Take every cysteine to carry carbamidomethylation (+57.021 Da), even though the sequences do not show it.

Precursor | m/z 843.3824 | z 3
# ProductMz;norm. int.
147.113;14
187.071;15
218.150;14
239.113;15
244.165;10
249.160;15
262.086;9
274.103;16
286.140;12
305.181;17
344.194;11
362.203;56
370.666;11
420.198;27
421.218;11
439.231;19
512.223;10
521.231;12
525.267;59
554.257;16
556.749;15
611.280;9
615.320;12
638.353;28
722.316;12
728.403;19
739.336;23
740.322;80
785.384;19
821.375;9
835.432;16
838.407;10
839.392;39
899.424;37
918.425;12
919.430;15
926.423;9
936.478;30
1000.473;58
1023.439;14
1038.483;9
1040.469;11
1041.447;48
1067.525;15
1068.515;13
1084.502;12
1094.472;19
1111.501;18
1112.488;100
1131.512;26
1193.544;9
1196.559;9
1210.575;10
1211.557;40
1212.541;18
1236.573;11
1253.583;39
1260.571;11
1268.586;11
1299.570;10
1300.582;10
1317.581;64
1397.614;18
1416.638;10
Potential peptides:
- HTSIN[+0.9840]GEVSDAVGEMTNM[+15.9949]IYGSAK | 99%
Mods: deamidation on N5 and oxidation on M18
Calculated mass: 2527.1207 Da
Error: +1.9 ppm
Intensity explained: 84%
Backbone bonds with an ion: 21 of 23
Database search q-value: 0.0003
From protein: Putative chemotaxis protein CheX (cheX, Q6MM24)
Position in protein: 90-113
Species: Bdellovibrio bacteriovorus
Measured neutral mass: 2527.125 Da
Assigned peaks: {"y1": 147.113, "internal GE": 187.071, "y2": 218.150, "b2": 239.113, "internal NM[+15.9949]": 262.086, "internal SDA": 274.103, "internal IN[+0.9840]G": 286.140, "y3": 305.181, "y4-H2O": 344.194, "y4": 362.203, "b7++": 370.666, "b8++": 420.198, "b4-H2O": 421.218, "b4": 439.231, "b10-H2O++": 512.223, "b10++": 521.231, "y5": 525.267, "b5": 554.257, "b11++": 556.749, "b6": 611.280, "y6": 638.353, "b7-H2O": 722.316, "b7": 740.322, "y7": 785.384, "b8-H2O": 821.375, "y8-CH4SO": 835.432, "b8": 839.392, "y8": 899.424, "b9": 926.423, "y9-CH4SO": 936.478, "y9": 1000.473, "b10-H2O": 1023.439, "b10": 1041.447, "y10-CH4SO": 1067.525, "b11-H2O": 1094.472, "b11": 1112.488, "y10": 1131.512, "b12-H2O": 1193.544, "y11-CH4SO": 1196.559, "b12": 1211.557, "y12-CH4SO": 1253.583, "y11": 1260.571, "b13": 1268.586, "y12-H2O": 1299.570, "y12-H2O 13C": 1300.582, "y12": 1317.581, "b14": 1397.614, "y13": 1416.638}

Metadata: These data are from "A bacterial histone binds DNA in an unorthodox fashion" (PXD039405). Recorded for this sample: organism: Bdellovibrio bacteriovorus; material: cells; extract: whole cell extract; method: Q Exactive, HCD, 120 min gradient. Cleavage enzyme: trypsin. Dissociation method: HCD.